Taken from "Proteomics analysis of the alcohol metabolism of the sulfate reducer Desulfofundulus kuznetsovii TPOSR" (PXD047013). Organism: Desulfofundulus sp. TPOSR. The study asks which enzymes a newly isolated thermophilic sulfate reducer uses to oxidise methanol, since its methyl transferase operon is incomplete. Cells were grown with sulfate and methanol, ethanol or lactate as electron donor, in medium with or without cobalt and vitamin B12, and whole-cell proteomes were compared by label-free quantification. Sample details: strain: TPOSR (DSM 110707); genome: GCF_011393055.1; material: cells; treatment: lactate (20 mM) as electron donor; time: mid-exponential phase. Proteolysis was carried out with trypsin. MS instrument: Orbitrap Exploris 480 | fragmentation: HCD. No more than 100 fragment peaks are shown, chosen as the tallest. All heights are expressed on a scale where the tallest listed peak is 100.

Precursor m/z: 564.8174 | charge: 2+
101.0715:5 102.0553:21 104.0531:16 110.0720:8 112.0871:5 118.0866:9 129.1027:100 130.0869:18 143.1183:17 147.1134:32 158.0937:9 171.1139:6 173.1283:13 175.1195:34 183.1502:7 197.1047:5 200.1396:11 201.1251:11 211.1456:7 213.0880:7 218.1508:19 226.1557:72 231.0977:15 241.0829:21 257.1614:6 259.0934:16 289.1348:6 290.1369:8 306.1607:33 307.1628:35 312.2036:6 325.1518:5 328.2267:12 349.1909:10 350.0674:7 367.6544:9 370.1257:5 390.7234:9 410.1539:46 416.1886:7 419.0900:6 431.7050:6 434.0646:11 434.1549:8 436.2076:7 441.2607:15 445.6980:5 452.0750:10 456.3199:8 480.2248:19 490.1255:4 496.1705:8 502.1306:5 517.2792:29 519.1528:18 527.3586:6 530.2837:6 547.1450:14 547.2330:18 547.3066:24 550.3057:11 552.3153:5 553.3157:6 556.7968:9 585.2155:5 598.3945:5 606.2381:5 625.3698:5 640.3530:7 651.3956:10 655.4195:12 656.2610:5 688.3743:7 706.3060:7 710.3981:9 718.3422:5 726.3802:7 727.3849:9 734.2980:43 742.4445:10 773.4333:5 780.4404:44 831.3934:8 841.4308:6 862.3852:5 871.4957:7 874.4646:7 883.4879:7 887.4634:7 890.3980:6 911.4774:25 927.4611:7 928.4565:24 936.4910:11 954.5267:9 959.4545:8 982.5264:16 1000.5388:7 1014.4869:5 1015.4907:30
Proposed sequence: GRVQPLEMAK
Match confidence: high
Mods: none | Elemental formula: C48H85N15O14S | Monoisotopic mass: 1127.6121 Da | Precursor mass error: +7.2 ppm | Matched intensity: 30% | Bonds covered: 5 of 9 | Neutral mass: 1127.620 Da
Ion assignments: 101.0715 imm(Q), 102.0553 imm(E), 104.0531 imm(M), 112.0871 imm(R-NH3), 129.1027 y1-H2O, 130.0869 y1-NH3, 147.1134 y1, 197.1047 b2-NH3, 200.1396 y2-H2O, 201.1251 y2-NH3, 218.1508 y2, 349.1909 y3, 390.7234 b7++, 441.2607 b4, 651.3956 b6, 688.3743 y6, 780.4404 b7, 883.4879 a8, 911.4774 b8, 954.5267 a9, 982.5264 b9